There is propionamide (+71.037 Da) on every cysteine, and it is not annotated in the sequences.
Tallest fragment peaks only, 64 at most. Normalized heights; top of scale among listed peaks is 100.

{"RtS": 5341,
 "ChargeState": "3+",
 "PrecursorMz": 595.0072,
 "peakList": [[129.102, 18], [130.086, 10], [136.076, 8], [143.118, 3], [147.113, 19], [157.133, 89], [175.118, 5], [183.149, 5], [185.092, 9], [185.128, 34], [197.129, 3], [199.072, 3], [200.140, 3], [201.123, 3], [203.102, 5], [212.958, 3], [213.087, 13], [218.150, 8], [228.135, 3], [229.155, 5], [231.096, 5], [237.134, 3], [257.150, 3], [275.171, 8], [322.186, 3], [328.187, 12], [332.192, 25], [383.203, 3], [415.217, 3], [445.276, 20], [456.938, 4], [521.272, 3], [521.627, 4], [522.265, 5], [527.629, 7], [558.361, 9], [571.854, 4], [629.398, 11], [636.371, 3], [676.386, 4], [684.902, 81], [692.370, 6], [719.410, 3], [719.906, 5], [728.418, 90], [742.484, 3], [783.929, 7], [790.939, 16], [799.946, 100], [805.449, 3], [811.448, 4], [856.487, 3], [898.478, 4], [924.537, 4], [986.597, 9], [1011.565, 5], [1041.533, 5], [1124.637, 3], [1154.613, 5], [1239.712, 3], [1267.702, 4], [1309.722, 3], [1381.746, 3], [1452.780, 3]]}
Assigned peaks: 129.102 is y1-H2O; 130.086 is y1-NH3; 147.113 is y1; 157.133 is a2; 185.092 is int SP; 185.128 is b2; 200.140 is y2-H2O; 201.123 is y2-NH3; 203.102 is int E(+14.02)S-CO; 213.087 is int E(+14.02)S-H2O; 218.150 is y2; 228.135 is int LGG; 229.155 is int LE(+14.02)-CO; 231.096 is int E(+14.02)S; 257.150 is int LE(+14.02); 275.171 is y3; 328.187 is b3; 332.192 is y4; 383.203 is int PER; 415.217 is b4; 445.276 is y5; 521.272 is b9 2+; 558.361 is y6; 571.854 is y11 2+; 629.398 is y7; 636.371 is y12 2+; 676.386 is y13-NH3 2+; 684.902 is y13 2+; 719.410 is y14-H2O 2+; 719.906 is y14-NH3 2+; 728.418 is y14 2+; 742.484 is y8; 790.939 is y15-H2O 2+; 799.946 is y15 2+; 856.487 is y16 2+; 986.597 is y10; 1041.533 is b9; 1154.613 is b10
Candidate: ALE(+14.02)SPERPFLAILGGAK
Confidence in the match: 0.90
Also possible: none found
Modifications: methylation on E3; Formula: C82H135N21O23; Mass error: -2.4 ppm; Explained intensity: 86%; Protein match: Phosphoglycerate kinase 1 (PGK1, Q3T0P6); Protein positions: 200-216; Neutral mass: 1782.000 Da; Order taken from the database: P8-F9

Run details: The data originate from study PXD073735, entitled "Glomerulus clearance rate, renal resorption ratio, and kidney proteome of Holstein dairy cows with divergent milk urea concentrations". The sample under study is from Bos taurus. Sample details: strain: German Holstein; material: kidney cortex and medulla; medium: total mixed ration, 15% crude protein. Digestion of the proteins employed trypsin. Instrument = Q Exactive HF.